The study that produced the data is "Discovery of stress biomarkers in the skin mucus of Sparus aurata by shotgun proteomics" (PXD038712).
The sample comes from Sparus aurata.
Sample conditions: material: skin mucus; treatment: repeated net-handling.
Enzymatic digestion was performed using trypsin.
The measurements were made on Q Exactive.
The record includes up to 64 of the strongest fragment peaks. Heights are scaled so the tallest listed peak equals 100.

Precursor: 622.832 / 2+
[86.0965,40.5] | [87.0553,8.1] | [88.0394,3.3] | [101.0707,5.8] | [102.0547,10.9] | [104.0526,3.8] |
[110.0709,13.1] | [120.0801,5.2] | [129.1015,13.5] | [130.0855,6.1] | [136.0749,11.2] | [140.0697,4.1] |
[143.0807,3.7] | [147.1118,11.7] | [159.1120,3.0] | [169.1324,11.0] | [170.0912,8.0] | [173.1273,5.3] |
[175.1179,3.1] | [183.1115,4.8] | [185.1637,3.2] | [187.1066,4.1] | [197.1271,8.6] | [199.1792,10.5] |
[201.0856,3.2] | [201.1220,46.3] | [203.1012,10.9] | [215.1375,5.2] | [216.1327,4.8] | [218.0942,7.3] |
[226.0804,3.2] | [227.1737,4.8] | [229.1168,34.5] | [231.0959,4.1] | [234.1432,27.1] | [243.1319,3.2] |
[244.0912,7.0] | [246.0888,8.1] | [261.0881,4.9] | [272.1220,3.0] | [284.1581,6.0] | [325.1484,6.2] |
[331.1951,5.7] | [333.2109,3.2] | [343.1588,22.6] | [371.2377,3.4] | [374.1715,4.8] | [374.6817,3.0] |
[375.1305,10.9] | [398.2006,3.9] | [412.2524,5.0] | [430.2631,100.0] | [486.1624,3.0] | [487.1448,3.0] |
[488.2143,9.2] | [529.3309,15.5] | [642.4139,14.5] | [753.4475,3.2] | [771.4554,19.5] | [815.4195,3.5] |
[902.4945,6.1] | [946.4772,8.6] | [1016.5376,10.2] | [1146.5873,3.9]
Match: VENMELVPVSK
Estimated probability: 0.99
Elemental formula: C54H93N13O18S
Explained intensity: 78%
Bonds covered: 9 of 10
Protein: Gelsolin (GSN, A0A671U3D8)
Location: 74-84
Species: Sparus aurata
Peak labels:
[86.0965,40.5] immonium L/I | [87.0553,8.1] immonium N | [88.0394,3.3] none | [101.0707,5.8] none | [102.0547,10.9] immonium E | [104.0526,3.8] immonium M |
[110.0709,13.1] none | [120.0801,5.2] none | [129.1015,13.5] y1-H2O | [130.0855,6.1] y1-NH3 | [136.0749,11.2] none | [140.0697,4.1] none |
[143.0807,3.7] none | [147.1118,11.7] y1 | [159.1120,3.0] VS-CO internal | [169.1324,11.0] VP-CO internal | [170.0912,8.0] none | [173.1273,5.3] none |
[175.1179,3.1] none | [183.1115,4.8] none | [185.1637,3.2] none | [187.1066,4.1] VS internal | [197.1271,8.6] VP internal | [199.1792,10.5] none |
[201.0856,3.2] none | [201.1220,46.3] a2 | [203.1012,10.9] none | [215.1375,5.2] EL-CO internal | [216.1327,4.8] y2-H2O | [218.0942,7.3] NM-CO internal |
[226.0804,3.2] EN-H2O internal | [227.1737,4.8] none | [229.1168,34.5] b2 | [231.0959,4.1] none | [234.1432,27.1] y2 | [243.1319,3.2] EL internal |
[244.0912,7.0] EN internal | [246.0888,8.1] NM internal | [261.0881,4.9] ME internal | [272.1220,3.0] none | [284.1581,6.0] PVS internal | [325.1484,6.2] b3-H2O |
[331.1951,5.7] none | [333.2109,3.2] y3 | [343.1588,22.6] b3 | [371.2377,3.4] none | [374.1715,4.8] MEL internal | [374.6817,3.0] none |
[375.1305,10.9] ENM internal | [398.2006,3.9] none | [412.2524,5.0] y4-H2O | [430.2631,100.0] y4 | [486.1624,3.0] none | [487.1448,3.0] none |
[488.2143,9.2] NMEL internal | [529.3309,15.5] y5 | [642.4139,14.5] y6 | [753.4475,3.2] y7-H2O | [771.4554,19.5] y7 | [815.4195,3.5] none |
[902.4945,6.1] y8 | [946.4772,8.6] none | [1016.5376,10.2] y9 | [1146.5873,3.9] none